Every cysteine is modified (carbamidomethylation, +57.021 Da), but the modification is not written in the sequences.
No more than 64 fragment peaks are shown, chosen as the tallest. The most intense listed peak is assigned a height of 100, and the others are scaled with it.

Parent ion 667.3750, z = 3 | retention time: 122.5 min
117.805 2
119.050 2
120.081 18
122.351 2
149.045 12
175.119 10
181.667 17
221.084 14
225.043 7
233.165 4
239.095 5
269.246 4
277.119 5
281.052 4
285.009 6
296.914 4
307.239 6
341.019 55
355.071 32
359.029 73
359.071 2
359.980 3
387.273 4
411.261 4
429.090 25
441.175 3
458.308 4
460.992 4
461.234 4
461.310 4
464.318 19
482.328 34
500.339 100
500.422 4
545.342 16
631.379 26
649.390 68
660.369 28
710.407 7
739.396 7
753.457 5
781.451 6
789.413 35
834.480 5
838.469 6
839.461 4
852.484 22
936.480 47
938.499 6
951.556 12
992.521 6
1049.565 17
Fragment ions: y_1 +R = 175.119; y_3 +LV = 387.273; y_4 +A = 458.308; y_5 +S = 545.342; y_6 +D = 660.369; y_7 +E = 789.413; y_8 +F = 936.480; y_9 +L = 1049.565; b_4 = 411.261; b_7 +LAD = 710.407; b_8 +A = 781.451; b_9 +A = 852.484; b_10 +V = 951.556; b_9-H2O = 834.480; a_8 = 753.457; imm F = 120.081
Potential peptides:
1. LPVTLADAAVLFEDSALVR (very strong, 99%)
Calculated mass: 1999.0990 Da; Precursor mass error: +2.1 ppm; Share of listed intensity explained: 29%; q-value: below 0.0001; Taxon: Mycobacterium tuberculosis

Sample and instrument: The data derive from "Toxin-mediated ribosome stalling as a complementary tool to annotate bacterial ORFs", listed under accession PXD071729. In terms of species, the sample is from Mycobacterium tuberculosis H37Rv. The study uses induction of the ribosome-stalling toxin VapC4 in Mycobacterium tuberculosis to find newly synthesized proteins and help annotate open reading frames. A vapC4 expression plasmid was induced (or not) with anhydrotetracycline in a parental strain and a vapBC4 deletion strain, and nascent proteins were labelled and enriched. The protease used was trypsin. Acquisition instrument: Orbitrap Eclipse.